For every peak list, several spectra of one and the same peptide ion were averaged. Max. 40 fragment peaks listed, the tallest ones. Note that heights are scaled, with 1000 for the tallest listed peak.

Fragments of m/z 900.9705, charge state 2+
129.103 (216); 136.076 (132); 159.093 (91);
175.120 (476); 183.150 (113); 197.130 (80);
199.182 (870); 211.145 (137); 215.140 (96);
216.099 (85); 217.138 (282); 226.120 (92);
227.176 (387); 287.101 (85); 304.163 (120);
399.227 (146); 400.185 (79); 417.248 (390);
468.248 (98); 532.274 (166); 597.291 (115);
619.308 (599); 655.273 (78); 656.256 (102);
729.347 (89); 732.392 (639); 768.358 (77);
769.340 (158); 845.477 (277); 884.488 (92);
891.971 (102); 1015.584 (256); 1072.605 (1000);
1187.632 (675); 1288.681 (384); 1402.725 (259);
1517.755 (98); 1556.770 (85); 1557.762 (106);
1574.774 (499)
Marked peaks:
  175.120 y1
  304.163 y2
  417.248 y3
  532.274 y4
  619.308 y5
  732.392 y6
  845.477 y7
  1015.584 y9
  1072.605 y10
  1187.632 y11
  1288.681 y12
  1402.725 y13
  1517.755 y14
  1574.774 y15
  227.176 b2
  399.227 b4
  729.347 b7
  884.488 y8-H2O
  1556.770 y15-H2O
  597.291 b6-NH3
  768.358 b8-H2O
  769.340 b8-NH3
  199.182 a2
  891.971 prec-H2O++
  216.099 int(NT)
  287.101 int(GDN)
  400.185 int(LGDN)
  1557.762 y15-H2O iso1
Shortlist:
1. LLGDNTDGIGLLSDLER (prob. 99%)
PTMs: none; Molecular formula: C76H129N21O29; Calculated monoisotopic mass: 1799.9265 Da; Share of listed intensity explained: 85%; Backbone bonds with an ion: 14 of 16; Stretches of unproven order: I9-G10

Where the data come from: The analysed material came from Escherichia coli. Fragmentation was carried out by HCD.